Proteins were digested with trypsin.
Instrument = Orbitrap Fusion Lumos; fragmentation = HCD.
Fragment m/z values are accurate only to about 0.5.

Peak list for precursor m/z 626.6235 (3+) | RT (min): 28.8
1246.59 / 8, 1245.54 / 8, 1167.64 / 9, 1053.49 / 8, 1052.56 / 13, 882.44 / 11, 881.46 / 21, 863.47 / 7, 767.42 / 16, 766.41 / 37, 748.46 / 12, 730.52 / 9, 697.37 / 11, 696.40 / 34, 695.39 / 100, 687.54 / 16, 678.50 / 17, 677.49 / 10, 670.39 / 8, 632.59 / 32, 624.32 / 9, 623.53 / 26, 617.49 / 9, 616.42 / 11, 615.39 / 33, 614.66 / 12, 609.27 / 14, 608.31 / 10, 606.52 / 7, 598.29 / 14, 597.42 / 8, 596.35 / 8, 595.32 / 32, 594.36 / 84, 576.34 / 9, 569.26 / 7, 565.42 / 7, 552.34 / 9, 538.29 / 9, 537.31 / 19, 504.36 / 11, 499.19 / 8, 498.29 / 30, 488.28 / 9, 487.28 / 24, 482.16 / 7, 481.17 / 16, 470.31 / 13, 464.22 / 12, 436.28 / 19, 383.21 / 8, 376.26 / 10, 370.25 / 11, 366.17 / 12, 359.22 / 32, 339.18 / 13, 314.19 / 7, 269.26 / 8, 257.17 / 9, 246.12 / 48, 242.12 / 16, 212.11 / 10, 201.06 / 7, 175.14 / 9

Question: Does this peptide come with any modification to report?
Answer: None to report.

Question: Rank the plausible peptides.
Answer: {"MNLQQPNGNDATGTFNR": 0.99}

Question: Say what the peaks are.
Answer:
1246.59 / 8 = n/a, 1245.54 / 8 = y12-H2O, 1167.64 / 9 = n/a, 1053.49 / 8 = y10 isotope, 1052.56 / 13 = y10, 882.44 / 11 = y8 isotope, 881.46 / 21 = y8, 863.47 / 7 = y8-H2O, 767.42 / 16 = y7 isotope, 766.41 / 37 = y7, 748.46 / 12 = y7-H2O, 730.52 / 9 = n/a, 697.37 / 11 = n/a, 696.40 / 34 = n/a, 695.39 / 100 = y6, 687.54 / 16 = y13-H2O++, 678.50 / 17 = n/a, 677.49 / 10 = n/a, 670.39 / 8 = n/a, 632.59 / 32 = y12++, 624.32 / 9 = n/a, 623.53 / 26 = n/a, 617.49 / 9 = n/a, 616.42 / 11 = b5 isotope, 615.39 / 33 = b5, 614.66 / 12 = n/a, 609.27 / 14 = n/a, 608.31 / 10 = n/a, 606.52 / 7 = n/a, 598.29 / 14 = b5-NH3, 597.42 / 8 = b5-H2O, 596.35 / 8 = n/a, 595.32 / 32 = y5 isotope, 594.36 / 84 = y5, 576.34 / 9 = y5-H2O, 569.26 / 7 = n/a, 565.42 / 7 = n/a, 552.34 / 9 = n/a, 538.29 / 9 = y4 isotope, 537.31 / 19 = y4, 504.36 / 11 = n/a, 499.19 / 8 = n/a, 498.29 / 30 = y9++, 488.28 / 9 = b4 isotope, 487.28 / 24 = b4, 482.16 / 7 = n/a, 481.17 / 16 = n/a, 470.31 / 13 = b4-NH3, 464.22 / 12 = n/a, 436.28 / 19 = y3, 383.21 / 8 = n/a, 376.26 / 10 = n/a, 370.25 / 11 = n/a, 366.17 / 12 = n/a, 359.22 / 32 = b3, 339.18 / 13 = n/a, 314.19 / 7 = n/a, 269.26 / 8 = y4++, 257.17 / 9 = n/a, 246.12 / 48 = b2, 242.12 / 16 = n/a, 212.11 / 10 = n/a, 201.06 / 7 = n/a, 175.14 / 9 = y1

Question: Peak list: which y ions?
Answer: y1, y3, y4, y5, y6, y7, y8, y9, y10 and y12.

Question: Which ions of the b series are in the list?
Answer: b2, b3, b4 and b5.

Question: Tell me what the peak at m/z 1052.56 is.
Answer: The peak at m/z 1052.56 belongs to y10, i.e. the last 10 residues (GNDATGTFNR), charge 1+.